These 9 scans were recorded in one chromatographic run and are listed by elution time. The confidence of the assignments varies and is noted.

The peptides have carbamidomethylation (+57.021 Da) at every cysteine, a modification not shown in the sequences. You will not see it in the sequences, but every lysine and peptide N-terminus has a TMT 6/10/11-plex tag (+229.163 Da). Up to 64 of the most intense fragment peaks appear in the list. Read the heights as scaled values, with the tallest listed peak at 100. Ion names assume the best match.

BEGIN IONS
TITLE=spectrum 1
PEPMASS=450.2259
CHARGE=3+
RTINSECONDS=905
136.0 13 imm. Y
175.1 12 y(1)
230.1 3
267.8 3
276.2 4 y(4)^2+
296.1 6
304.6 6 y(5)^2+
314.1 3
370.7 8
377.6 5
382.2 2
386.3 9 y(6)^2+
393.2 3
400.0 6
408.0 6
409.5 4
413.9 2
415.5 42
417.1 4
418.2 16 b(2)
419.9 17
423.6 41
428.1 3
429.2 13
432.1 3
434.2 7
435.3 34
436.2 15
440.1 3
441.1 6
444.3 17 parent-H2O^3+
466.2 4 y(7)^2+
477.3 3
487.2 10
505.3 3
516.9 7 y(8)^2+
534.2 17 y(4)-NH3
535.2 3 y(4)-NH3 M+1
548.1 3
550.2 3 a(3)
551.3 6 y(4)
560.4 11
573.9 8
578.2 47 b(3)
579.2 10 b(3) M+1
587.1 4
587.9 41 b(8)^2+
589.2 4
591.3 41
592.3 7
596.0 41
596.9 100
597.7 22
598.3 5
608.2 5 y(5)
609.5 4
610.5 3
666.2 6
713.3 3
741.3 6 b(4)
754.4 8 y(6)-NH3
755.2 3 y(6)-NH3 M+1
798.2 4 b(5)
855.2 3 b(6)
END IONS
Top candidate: STCYGGYRR
Match confidence: 99%
Monoisotopic mass: 1347.6557 Da; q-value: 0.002; Organism: Mus musculus; Measured neutral mass: 1347.656 Da

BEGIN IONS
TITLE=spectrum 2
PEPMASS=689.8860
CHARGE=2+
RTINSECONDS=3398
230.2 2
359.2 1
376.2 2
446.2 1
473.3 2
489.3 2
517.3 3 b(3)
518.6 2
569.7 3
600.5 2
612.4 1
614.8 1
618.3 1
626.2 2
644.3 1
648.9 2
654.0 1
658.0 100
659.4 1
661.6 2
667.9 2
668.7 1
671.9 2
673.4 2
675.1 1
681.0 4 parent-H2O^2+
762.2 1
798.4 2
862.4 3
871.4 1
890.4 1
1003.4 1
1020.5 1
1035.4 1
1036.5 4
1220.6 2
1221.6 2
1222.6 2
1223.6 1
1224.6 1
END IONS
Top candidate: ESAPM(ox)ELK
Match confidence: 90%
Monoisotopic mass: 1377.7579 Da; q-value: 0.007; Organism: Mus musculus; Measured neutral mass: 1377.757 Da

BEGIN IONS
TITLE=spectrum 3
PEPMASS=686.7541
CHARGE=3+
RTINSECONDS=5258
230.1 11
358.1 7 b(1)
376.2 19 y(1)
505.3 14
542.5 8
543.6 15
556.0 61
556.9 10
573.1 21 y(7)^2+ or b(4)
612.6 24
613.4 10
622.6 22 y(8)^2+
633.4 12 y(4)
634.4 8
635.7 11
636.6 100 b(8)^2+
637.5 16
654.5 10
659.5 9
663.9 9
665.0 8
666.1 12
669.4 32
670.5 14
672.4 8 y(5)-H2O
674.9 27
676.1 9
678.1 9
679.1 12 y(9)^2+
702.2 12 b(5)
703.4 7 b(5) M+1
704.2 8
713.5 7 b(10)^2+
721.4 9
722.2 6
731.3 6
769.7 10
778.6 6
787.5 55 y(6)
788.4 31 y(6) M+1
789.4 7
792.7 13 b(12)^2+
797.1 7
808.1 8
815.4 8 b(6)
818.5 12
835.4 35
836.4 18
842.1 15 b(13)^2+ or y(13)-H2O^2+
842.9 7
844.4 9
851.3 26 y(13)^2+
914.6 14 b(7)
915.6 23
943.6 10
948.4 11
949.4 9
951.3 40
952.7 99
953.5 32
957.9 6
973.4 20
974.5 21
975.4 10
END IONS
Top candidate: QSGAELVKPGASVK
Match confidence: 99%
Monoisotopic mass: 2057.2453 Da; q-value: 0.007; Measured neutral mass: 2057.240 Da

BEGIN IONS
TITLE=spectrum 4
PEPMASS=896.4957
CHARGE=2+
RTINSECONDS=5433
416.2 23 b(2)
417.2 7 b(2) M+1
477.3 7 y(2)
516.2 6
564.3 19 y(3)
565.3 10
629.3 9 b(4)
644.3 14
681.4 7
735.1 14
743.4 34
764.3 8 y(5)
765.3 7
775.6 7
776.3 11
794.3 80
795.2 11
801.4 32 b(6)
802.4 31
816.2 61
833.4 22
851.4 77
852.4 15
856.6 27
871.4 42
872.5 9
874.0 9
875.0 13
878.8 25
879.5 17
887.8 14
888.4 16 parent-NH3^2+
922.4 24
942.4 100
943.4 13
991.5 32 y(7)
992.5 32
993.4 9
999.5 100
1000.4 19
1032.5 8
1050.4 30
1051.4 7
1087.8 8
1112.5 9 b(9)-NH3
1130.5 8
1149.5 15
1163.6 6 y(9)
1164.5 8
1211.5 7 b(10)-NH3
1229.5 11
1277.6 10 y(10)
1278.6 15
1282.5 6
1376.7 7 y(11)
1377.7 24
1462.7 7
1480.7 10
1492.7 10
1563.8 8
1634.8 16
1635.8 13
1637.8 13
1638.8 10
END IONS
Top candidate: ADVNGDLNTVSTK
Match confidence: 90%
Monoisotopic mass: 1790.9780 Da; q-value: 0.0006; Organism: Mus musculus; Measured neutral mass: 1790.977 Da

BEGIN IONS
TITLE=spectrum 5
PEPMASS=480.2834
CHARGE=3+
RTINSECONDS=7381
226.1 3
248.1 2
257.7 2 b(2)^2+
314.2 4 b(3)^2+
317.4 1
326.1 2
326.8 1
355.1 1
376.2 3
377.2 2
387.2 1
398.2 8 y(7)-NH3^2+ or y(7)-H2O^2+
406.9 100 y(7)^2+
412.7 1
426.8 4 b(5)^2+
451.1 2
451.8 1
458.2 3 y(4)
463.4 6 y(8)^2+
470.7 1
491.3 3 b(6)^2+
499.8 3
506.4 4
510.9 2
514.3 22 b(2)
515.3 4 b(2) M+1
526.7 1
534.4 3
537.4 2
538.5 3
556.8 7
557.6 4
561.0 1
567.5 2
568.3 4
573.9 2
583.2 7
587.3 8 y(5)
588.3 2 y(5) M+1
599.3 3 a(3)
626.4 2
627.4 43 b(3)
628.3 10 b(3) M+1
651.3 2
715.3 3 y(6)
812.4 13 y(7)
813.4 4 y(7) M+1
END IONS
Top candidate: FHIPQEALVR
Match confidence: 99%
Monoisotopic mass: 1437.8295 Da; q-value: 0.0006; Organism: Mus musculus; Measured neutral mass: 1437.828 Da

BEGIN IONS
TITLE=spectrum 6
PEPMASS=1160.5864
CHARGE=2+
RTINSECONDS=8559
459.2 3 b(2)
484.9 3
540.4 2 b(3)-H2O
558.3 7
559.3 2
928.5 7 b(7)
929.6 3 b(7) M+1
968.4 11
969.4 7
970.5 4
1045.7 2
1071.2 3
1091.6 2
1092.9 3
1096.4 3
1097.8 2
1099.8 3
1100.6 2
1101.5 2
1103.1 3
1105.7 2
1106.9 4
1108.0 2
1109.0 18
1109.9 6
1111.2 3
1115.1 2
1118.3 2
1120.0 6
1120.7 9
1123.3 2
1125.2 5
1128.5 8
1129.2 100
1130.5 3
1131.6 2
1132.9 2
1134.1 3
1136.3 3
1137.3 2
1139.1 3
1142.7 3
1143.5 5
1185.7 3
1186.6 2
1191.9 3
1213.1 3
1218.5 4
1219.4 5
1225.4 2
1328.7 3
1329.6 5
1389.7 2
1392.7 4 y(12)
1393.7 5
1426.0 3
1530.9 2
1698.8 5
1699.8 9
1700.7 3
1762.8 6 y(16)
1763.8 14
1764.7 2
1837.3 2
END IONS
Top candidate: QTVPASDQEM(ox)NSVLAELSR
Match confidence: 60%
Other contenders: anything else - 40%
Measured neutral mass: 2319.158 Da

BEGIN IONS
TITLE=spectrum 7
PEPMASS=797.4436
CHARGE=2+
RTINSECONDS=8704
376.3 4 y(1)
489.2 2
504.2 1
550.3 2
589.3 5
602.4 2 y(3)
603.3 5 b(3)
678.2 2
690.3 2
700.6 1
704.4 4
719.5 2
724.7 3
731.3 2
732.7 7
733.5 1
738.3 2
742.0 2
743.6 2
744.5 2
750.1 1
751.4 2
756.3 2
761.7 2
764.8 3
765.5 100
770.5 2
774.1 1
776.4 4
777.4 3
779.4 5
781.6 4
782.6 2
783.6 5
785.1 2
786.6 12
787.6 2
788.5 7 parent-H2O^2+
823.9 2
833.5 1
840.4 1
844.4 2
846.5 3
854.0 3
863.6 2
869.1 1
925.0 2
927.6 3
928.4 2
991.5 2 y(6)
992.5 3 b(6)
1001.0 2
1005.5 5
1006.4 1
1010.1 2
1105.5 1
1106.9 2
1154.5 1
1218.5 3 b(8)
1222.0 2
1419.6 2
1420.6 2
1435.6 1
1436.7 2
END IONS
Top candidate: EEDM(ox)LELLK
Match confidence: 90%
Monoisotopic mass: 1592.8737 Da; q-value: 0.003; Measured neutral mass: 1592.873 Da

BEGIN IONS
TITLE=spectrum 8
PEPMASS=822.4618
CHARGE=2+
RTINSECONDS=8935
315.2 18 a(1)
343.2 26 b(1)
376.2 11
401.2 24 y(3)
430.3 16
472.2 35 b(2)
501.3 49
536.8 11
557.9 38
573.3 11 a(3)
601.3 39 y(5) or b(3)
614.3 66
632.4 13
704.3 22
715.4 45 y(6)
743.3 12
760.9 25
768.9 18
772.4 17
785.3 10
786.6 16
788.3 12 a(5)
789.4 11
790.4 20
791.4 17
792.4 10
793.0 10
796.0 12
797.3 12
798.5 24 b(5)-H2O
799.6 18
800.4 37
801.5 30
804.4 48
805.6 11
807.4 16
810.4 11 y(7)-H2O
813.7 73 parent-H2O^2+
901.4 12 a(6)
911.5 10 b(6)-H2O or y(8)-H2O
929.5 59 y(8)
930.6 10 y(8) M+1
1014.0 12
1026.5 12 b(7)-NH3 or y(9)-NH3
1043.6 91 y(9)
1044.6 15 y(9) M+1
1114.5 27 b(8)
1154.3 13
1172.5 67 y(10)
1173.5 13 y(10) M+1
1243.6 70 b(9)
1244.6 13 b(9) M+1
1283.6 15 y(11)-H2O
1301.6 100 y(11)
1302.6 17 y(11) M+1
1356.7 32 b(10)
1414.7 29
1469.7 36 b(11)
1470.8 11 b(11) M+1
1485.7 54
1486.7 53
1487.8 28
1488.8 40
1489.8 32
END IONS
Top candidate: IEENTLNAELLR
Match confidence: 99%
Monoisotopic mass: 1642.9093 Da; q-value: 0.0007; Organism: Mus musculus; Measured neutral mass: 1642.909 Da

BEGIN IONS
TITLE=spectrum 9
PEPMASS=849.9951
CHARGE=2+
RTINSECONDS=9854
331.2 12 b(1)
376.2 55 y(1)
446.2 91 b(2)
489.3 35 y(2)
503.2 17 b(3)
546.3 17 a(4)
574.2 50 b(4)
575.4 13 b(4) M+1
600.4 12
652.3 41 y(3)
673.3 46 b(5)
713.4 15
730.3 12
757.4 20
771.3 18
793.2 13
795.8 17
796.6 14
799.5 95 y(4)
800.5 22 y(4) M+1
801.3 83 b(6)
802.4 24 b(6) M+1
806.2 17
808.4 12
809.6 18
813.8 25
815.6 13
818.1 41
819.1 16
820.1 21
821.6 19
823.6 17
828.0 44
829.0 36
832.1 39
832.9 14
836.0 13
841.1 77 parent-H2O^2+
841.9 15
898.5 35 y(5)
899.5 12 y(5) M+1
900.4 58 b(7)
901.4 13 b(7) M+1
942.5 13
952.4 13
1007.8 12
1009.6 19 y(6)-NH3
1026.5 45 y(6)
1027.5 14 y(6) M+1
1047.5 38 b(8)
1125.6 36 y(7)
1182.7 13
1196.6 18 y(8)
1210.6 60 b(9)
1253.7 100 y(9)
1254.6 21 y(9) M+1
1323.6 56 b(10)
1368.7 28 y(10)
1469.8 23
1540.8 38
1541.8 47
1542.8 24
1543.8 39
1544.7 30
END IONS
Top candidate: TDGAVQVFYIK
Match confidence: 99%
Monoisotopic mass: 1697.9758 Da; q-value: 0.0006; Organism: Mus musculus; Measured neutral mass: 1697.976 Da

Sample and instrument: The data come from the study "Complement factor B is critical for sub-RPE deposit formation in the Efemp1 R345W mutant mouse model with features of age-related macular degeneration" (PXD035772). Sample organism: Mus musculus. Peptides were produced with trypsin as the protease. The fragmentation method was CID, and the measurements were made on Orbitrap Fusion Lumos. Expect fragment mass errors of up to 0.5 m/z.